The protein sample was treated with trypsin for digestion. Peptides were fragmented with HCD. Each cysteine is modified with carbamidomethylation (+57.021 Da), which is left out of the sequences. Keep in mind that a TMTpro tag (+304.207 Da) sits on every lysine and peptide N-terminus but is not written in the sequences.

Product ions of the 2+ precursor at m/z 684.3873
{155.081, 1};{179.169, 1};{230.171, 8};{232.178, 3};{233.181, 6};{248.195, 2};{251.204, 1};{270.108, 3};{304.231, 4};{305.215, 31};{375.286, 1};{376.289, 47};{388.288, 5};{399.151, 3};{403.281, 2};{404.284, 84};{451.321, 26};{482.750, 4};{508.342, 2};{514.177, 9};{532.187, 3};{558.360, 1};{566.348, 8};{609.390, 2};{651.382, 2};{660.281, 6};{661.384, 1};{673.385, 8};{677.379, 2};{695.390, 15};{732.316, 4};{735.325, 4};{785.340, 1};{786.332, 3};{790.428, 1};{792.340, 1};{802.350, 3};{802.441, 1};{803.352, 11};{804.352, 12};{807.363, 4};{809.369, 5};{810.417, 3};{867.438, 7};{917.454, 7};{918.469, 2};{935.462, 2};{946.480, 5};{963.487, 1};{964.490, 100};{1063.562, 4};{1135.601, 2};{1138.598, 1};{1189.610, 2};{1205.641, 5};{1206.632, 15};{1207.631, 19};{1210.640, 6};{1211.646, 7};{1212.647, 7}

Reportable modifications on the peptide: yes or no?
The answer is no.

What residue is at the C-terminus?
It is lysine (K).

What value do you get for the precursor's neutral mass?
The neutral mass is 1366.760 Da, from (m/z − 1.00728) × 2.

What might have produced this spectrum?
VPGDEDK (very strong)

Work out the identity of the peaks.
155.081	internal-PG
270.108	internal-PGD
305.215	cleaved tag
376.289	a1
399.151	internal-PGDE
404.284	b1
451.321	y1
482.750	y6²⁺
514.177	internal-PGDED
558.360	b3
566.348	y2
673.385	b4
677.379	y3-H2O
695.390	y3
810.417	y4
867.438	y5
917.454	b6
946.480	y6-H2O
964.490	y6

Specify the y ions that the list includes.
y1, y2, y3, y4, y5 and y6.

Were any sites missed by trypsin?
It has none.

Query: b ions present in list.
b1, b3, b4 and b6.